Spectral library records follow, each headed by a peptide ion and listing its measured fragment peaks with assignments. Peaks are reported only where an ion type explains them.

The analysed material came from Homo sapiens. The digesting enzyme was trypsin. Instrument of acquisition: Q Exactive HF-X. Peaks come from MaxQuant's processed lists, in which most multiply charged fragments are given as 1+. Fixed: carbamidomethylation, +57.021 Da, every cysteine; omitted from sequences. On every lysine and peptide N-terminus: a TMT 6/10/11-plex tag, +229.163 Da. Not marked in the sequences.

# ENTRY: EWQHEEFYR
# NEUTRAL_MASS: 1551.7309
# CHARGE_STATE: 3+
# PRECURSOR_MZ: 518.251
peak,mz,Height (%),assignment
1,101.071,9,Q immonium
2,102.055,11,E immonium
3,110.071,100,H immonium
4,120.081,13,F immonium
5,136.076,33,Y immonium
6,158.092,9,y1-NH3
7,159.092,13,W immonium
8,175.119,39,y1
9,230.170,59,whole tag
10,321.156,13,y2-NH3
11,331.218,7,a1
12,359.212,36,b1
13,485.251,16,y3
14,545.292,28,b2
15,614.293,27,y4
16,645.356,10,a3
17,673.351,37,b3
18,725.325,7,y5-H2O
19,743.336,35,y5
20,810.409,9,b4
21,880.394,19,y6
END
Confidence: high